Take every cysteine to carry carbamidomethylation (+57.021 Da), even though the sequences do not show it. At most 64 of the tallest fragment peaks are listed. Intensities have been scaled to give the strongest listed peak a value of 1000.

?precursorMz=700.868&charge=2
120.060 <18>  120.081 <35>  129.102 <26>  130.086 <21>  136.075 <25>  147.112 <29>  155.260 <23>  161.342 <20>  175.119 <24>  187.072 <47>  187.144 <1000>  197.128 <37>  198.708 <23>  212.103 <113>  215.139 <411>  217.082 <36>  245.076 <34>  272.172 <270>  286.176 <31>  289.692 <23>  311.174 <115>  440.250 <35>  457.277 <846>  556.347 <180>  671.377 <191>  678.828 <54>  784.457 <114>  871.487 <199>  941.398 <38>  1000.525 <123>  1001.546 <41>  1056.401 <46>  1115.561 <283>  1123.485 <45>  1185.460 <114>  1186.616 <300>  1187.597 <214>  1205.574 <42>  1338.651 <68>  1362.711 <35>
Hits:
  TLADESLDVPNVK - firm, 99%
PTMs: none
Formula: C60H101N15O23
Theoretical neutral mass: 1399.7195 Da
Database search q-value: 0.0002
Stretches of unproven order: T1-L2, P10-V12
Peaks accounted for:
y1-H2O 129.102
y1-NH3 130.086
y1 147.112
int(AD) 187.072
a2 187.144
b2-H2O 197.128
int(PN) 212.103
b2 215.139
int(ES) 217.082
int(DE) 245.076
b3 286.176
int(VPN) 311.174
y4-NH3 440.250
y4 457.277
y5 556.347
y6 671.377
y7 784.457
y8 871.487
y9 1000.525
y10 1115.561

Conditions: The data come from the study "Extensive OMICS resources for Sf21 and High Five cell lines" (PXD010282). The study covers Spodoptera frugiperda and Trichoplusia ni. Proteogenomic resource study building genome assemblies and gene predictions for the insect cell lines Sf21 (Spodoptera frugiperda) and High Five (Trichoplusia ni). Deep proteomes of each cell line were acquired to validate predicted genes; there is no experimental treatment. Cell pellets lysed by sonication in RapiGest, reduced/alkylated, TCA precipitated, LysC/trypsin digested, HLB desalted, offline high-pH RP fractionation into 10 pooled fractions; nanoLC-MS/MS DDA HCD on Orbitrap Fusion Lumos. Experimental condition: strain: High Five; material: cells; extract: tryptic peptides, high pH reversed-phase prefractionated; method: MaxQuant Andromeda peak list, HCD FTMS. Proteolysis: trypsin. Fragments with a clear isotope pattern were recalculated as singly charged ions.